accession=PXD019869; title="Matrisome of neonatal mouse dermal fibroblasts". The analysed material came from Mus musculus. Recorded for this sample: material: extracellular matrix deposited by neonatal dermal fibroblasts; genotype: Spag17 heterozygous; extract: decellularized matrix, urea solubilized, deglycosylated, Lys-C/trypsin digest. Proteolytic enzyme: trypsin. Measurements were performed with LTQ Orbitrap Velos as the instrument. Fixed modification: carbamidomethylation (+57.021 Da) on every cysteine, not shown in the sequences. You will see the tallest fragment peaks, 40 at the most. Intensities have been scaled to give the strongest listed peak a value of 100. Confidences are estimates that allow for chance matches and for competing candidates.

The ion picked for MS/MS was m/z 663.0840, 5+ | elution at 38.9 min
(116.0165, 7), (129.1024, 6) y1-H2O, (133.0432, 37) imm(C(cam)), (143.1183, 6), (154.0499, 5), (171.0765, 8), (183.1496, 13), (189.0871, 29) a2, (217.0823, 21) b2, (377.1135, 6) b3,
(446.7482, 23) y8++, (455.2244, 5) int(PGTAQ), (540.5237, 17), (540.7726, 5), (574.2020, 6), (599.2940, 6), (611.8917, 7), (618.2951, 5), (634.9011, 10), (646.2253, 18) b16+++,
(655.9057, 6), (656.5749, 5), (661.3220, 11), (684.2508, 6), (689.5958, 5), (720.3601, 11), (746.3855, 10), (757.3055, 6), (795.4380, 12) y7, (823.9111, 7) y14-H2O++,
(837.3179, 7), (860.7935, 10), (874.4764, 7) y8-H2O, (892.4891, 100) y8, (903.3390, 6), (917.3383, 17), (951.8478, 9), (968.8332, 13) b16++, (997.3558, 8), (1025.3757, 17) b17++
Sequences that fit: {"SECCCDGGRGWGHQCELCPLPGTAQYKK": 0.60}
Neutral mass: 3310.384 Da